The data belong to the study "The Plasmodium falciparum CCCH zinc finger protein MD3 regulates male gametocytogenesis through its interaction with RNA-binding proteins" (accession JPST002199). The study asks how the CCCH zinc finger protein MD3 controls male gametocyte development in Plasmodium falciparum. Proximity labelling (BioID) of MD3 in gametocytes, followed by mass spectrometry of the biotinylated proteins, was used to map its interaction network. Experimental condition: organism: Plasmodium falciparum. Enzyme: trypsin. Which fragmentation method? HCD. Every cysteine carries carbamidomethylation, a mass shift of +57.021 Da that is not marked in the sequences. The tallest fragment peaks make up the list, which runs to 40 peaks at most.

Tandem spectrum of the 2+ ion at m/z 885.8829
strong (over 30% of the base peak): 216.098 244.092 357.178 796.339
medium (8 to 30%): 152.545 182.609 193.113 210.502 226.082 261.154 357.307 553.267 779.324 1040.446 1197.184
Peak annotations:
  216.098 a2+
  226.082 b2-H2O+
  244.092 b2+
  261.154 y2+
  357.178 b3+
  553.267 y4+
  779.324 y6-NH3+
  796.339 y6+
  1040.446 y8-NH3+
Peptide matches:
  NEINENNFNEEYNK, probability 0.90
Mods: none
Calculated monoisotopic mass: 1769.7493 Da
Precursor error: +1.1 ppm
Intensity explained: 75%
Bond coverage: 5 of 13
Neutral mass: 1769.751 Da
Order not shown by the fragments: N1-E2, N4-F8, N9-E10, E11-Y12, N13-K14